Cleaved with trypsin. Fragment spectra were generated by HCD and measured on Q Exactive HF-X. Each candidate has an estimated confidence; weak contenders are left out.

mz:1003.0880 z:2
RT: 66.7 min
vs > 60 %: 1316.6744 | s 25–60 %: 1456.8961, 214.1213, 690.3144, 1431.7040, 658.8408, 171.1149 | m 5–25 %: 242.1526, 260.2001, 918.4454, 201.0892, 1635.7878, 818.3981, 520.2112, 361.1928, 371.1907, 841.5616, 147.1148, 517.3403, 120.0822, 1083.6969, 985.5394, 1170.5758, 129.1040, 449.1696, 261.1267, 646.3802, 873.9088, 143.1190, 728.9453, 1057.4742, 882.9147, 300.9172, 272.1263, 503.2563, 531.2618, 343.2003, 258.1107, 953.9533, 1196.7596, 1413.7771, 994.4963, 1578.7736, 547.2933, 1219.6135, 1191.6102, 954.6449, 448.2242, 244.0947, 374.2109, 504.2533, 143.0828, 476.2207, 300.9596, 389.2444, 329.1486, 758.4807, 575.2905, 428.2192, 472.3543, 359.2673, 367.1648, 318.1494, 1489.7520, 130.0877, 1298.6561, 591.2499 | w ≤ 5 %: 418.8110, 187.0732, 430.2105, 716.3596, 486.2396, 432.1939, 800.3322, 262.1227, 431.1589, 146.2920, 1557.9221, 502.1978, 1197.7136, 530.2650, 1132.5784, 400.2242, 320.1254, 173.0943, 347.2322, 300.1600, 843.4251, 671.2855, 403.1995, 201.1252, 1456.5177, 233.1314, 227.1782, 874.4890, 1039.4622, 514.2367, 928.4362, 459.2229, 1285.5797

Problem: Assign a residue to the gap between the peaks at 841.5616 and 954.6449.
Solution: The residue mass of leucine or isoleucine (L/I) is 113.0841, which matches the gap of 113.0833.

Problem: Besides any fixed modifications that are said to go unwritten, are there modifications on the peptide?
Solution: No modifications to list.

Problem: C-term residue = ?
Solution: The residue is lysine (K).

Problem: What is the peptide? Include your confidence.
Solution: VNFSTPYLEIGQAIIVLK (very strong)

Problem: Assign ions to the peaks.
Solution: immonium F 120.0822, y(1)-H2O 129.1040, y(1)-NH3 130.0877, y(1) 147.1148, b(2) 214.1213, y(2) 260.2001, EIG internal 300.1600, y(3) 359.2673, b(3) 361.1928, PYL internal 374.2109, EIGQ internal 428.2192, b(4)-H2O 430.2105, b(4) 448.2242, y(4) 472.3543, PYLE internal 503.2563, b(5)-H2O 531.2618, y(13)++ 728.9453, y(8) 841.5616, y(9) 954.6449, y(10) 1083.6969, y(13) 1456.8961

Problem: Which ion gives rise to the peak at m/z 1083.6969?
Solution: m/z 1083.6969 is labelled y(10), which refers to the last 10 residues (EIGQAIIVLK), charge 1+.